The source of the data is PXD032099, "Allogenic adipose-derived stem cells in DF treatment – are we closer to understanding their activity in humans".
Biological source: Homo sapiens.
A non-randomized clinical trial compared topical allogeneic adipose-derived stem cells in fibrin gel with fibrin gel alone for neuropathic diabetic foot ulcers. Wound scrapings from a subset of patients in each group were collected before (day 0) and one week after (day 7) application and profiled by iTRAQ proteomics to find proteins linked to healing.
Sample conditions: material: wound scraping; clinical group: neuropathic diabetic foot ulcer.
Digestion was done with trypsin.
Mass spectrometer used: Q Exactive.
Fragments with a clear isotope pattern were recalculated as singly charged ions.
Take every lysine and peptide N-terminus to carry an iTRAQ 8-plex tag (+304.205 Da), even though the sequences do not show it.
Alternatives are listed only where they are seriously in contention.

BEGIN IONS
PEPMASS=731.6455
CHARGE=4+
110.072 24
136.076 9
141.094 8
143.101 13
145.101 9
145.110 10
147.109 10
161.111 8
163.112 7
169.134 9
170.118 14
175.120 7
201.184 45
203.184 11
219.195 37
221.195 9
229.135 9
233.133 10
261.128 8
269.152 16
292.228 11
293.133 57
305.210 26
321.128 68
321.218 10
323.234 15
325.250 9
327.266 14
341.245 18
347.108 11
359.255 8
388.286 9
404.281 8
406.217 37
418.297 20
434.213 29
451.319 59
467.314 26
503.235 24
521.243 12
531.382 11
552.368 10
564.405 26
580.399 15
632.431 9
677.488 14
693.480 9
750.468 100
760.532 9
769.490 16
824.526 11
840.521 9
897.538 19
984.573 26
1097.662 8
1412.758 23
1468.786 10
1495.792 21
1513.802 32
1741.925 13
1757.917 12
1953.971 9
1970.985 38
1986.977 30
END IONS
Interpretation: none found
Neutral mass: 2922.553 Da